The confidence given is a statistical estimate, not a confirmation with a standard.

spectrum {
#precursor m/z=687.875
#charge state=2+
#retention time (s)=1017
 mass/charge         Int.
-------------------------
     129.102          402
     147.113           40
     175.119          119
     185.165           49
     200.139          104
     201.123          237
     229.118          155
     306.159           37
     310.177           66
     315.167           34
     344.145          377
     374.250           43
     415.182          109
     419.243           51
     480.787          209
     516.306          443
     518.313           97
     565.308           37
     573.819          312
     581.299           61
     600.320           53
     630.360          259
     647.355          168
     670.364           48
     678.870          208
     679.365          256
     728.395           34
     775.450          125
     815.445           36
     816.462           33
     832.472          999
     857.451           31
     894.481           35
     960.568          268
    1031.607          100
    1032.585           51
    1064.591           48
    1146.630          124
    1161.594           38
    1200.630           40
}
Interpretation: DLDAKGKEVLMR [confident]
Elemental formula: C58H103N17O19S; Monoisotopic mass: 1373.7337 Da; Matched intensity: 83%; Bonds covered: 11 of 11; From protein: Phosphoglycerate kinase (pgk, B2UKW8); Order not shown by the fragments: none
Annotation:
175.119,y1
200.139,AK internal
201.123,a2
229.118,b2
306.159,y2
315.167,DAK internal
344.145,b3
415.182,b4
419.243,y3
480.787,y8++
516.306,y9++
518.313,y4
565.308,y10-NH3++
573.819,y10++
630.360,y11++
647.355,y5
678.870,precursor-H2O++
679.365,precursor-NH3++
728.395,b7
775.450,y6
815.445,y7-NH3
832.472,y7
960.568,y8
1031.607,y9
1146.630,y10
1200.630,b11

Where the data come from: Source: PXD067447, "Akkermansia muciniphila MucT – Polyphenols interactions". Sample origin: Akkermansia muciniphila ATCC BAA-835. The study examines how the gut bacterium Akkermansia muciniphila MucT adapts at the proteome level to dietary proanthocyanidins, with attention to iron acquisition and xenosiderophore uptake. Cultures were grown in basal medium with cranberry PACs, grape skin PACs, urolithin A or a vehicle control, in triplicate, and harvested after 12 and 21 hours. Conditions of this sample: strain: MucT (ATCC BAA-835); material: cells; medium: basal medium; treatment: vehicle control; time: 12 h. Proteins were proteolysed with trypsin. Instrument: Orbitrap Exploris 480, HCD.